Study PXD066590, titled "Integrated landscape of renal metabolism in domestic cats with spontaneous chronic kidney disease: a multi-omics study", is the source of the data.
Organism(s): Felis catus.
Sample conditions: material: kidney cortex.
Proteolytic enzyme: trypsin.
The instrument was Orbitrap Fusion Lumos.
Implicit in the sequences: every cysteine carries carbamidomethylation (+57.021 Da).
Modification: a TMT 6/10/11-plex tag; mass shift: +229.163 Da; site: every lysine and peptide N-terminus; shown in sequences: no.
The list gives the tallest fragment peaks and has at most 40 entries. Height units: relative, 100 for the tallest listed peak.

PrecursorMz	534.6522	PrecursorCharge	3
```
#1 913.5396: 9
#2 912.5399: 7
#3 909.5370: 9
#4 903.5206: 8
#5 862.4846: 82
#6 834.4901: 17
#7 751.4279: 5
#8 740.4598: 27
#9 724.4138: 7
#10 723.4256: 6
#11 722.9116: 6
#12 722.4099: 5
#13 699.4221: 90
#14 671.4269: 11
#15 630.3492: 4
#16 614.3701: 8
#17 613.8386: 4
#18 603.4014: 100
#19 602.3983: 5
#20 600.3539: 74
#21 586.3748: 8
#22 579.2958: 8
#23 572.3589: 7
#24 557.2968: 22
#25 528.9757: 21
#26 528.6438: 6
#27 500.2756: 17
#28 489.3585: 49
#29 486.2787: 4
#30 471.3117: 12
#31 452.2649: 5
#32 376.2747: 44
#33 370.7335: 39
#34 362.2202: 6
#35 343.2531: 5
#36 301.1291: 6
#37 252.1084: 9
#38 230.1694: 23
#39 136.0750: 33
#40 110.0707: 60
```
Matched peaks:
376.2747 → y1 +K
489.3585 → y2 +L
603.4014 → y3 +N
740.4598 → y4 +H
370.7335 → y4^2+
903.5206 → y5 +Y
452.2649 → y5^2+
630.3492 → y9^2+
343.2531 → b1 +I
471.3117 → b3 +GA
600.3539 → b4 +E
699.4221 → b5 +V
862.4846 → b6 +Y
500.2756 → b7^2+ +H
557.2968 → b8^2+ +N
613.8386 → b9^2+ +L
586.3748 → y3-17
362.2202 → y4-17^2+
572.3589 → a4
671.4269 → a5
834.4901 → a6
528.6438 → prec-18^3+
528.9757 → prec-17^3+
252.1084 → internal-HN
301.1291 → internal-YH
110.0707 → immonium H
136.0750 → immonium Y
230.1694 → whole tag
Best hit: IGAEVYHNLK
Confidence in the match: 99%
Lower-ranked matches: -
Calculated monoisotopic mass: 1600.9343 Da
Intensity explained: 91%
Cleavages seen: 8 of 9
Protein's organism: Felis catus
Observed mass: 1600.935 Da